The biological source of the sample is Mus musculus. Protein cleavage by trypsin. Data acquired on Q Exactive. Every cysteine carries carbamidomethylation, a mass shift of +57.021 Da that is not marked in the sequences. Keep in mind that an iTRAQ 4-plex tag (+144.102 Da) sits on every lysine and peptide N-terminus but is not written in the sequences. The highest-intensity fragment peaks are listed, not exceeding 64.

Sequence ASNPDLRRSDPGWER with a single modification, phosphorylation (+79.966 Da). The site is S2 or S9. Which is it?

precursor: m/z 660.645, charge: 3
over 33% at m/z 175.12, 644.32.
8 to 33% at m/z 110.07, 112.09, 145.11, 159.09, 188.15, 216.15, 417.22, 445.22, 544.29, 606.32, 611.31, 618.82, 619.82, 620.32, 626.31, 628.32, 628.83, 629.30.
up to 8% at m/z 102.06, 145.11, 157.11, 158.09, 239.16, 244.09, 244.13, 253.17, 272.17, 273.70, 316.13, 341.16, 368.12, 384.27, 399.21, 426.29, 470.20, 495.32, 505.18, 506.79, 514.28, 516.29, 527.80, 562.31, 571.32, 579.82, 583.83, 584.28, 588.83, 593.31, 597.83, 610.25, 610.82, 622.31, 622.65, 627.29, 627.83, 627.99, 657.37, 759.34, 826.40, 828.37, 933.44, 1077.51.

The modification is located at S9, i.e. ASNPDLRRS[+79.9663]DPGWER. Modification at S9 explains b3 at 417.22, b4 at 514.28 and b5 at 629.30; modification at S2 does not.

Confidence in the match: 0.99
Ions assigned: 102.06 immonium E, 112.09 immonium R-NH3, 145.11 cleaved tag, 157.11 y1-H2O, 158.09 y1-NH3, 159.09 immonium W, 175.12 y1, 188.15 a1, 216.15 b1, 316.13 int. WE, 341.16 int. PGW, 399.21 b3-H2O, 417.22 b3, 426.29 int. LRR, 470.20 int. PGWE, 514.28 b4, 527.80 b8 2+, 562.31 b9-H3PO4 2+, 619.82 b10-H3PO4 2+, 620.32 b10-H3PO4 2+ M+1, 626.31 y5-H2O, 627.29 y5-NH3, 627.99 precursor-H3PO4 3+, 628.32 precursor-H3PO4 3+ M+1, 629.30 b5, 644.32 y5, 759.34 y6, 828.37 y7-H3PO4